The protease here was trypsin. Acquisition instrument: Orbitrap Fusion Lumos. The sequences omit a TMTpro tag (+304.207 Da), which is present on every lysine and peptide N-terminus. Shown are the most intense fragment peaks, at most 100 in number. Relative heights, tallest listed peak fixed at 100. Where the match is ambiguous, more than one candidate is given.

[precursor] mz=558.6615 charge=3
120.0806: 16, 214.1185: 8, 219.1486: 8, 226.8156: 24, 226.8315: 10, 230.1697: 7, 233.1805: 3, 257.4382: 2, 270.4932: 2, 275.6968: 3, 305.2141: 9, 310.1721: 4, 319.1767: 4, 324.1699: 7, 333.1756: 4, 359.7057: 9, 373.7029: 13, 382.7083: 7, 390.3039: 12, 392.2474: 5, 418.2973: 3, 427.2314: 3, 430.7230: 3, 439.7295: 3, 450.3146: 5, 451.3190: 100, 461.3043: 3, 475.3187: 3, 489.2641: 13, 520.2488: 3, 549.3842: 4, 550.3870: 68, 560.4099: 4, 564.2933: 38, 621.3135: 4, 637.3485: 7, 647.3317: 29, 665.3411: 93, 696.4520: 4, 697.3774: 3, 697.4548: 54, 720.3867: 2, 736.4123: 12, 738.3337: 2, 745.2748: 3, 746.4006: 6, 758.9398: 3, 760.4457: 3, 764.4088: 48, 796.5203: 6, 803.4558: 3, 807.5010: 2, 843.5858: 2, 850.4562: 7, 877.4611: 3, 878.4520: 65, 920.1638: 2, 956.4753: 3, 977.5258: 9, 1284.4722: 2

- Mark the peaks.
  [(451.3190, "y1"), (550.3870, "y2"), (275.6968, "y2^2"), (697.4548, "y3"), (796.5203, "y4"), (392.2474, "b1"), (564.2933, "b3"), (665.3411, "b4"), (764.4088, "b5"), (878.4520, "b6"), (977.5258, "b7"), (647.3317, "b4-H2O"), (746.4006, "b5-H2O"), (637.3485, "a4"), (736.4123, "a5"), (850.4562, "a6"), (214.1185, "VN internal"), (120.0806, "imm F"), (305.2141, "tag ion")]

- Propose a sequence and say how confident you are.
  {"SGDTVNVFVK": "99%"}